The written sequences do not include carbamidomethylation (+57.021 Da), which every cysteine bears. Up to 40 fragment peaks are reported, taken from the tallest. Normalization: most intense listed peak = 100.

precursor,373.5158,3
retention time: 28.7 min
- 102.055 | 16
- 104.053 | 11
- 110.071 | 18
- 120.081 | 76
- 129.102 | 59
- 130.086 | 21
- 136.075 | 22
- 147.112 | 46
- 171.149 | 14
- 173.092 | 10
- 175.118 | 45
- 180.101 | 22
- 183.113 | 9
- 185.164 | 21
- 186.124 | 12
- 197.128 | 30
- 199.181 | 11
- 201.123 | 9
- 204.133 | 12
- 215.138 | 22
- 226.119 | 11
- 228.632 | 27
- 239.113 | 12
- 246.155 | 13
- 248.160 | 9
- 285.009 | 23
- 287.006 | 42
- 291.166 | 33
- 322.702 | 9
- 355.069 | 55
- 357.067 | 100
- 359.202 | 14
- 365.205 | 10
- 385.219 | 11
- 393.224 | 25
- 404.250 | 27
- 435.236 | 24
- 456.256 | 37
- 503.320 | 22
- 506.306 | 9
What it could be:
1. LMNDLM[+15.9949]HTK, probability 80%
2. LM[+15.9949]NDLMHTK, probability 10%
These differ only in where the modification sits.
Precursor neutral mass: 1117.526 Da
Ion assignments, assuming the first: 104.05: immonium M, 110.07: immonium H, 129.10: y1-H2O, 130.09: y1-NH3, 147.11: y1, 248.16: y2, 385.22: y3

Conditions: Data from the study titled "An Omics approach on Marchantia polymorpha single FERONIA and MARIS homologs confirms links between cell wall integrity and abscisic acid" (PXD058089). The sample was taken from Marchantia polymorpha. Conditions of this sample: run type: fraction series; material: thallus with rhizoids; pooled conditions: Tak-1, Tak-2, Mpfer-1, Mpmri-1; extract: strong cation exchange fractionation; fraction: SCX fraction 7. Proteins were digested with trypsin. Instrument: Q Exactive Plus; fragmentation: HCD.